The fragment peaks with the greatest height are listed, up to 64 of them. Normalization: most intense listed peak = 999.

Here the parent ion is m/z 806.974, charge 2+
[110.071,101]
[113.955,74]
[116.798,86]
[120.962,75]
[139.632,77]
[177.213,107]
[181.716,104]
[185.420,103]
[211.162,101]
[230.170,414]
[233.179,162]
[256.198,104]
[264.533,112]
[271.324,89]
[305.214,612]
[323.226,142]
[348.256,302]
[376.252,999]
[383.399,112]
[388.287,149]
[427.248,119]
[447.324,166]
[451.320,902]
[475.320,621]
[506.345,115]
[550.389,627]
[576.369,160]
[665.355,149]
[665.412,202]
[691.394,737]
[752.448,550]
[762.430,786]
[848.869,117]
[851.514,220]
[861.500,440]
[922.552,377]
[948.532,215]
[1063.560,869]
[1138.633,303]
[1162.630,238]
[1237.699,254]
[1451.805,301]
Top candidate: (+304.21)-AVTDAVSDVK(+304.21)
How sure: 0.99
Elemental formula: C58[13C]14H123N13[15N]4O23
Theoretical neutral mass: 1611.9329 Da
Share of listed intensity explained: 77%
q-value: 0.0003
Species: Mus musculus
Precursor neutral mass: 1611.933 Da
Residues whose order the peaks leave open: none
Ion assignments:
451.320: y1
550.389: y2
665.412: y3
752.448: y4
851.514: y5
922.552: y6
1138.633: y8
1237.699: y9
376.252: b1
475.320: b2
576.369: b3
691.394: b4
762.430: b5
861.500: b6
948.532: b7
1063.560: b8
1162.630: b9
348.256: a1
447.324: a2
305.214: tag ion

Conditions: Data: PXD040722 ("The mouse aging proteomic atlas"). Species of origin: Mus musculus. The protease here was trypsin. MS used: Orbitrap Fusion Lumos.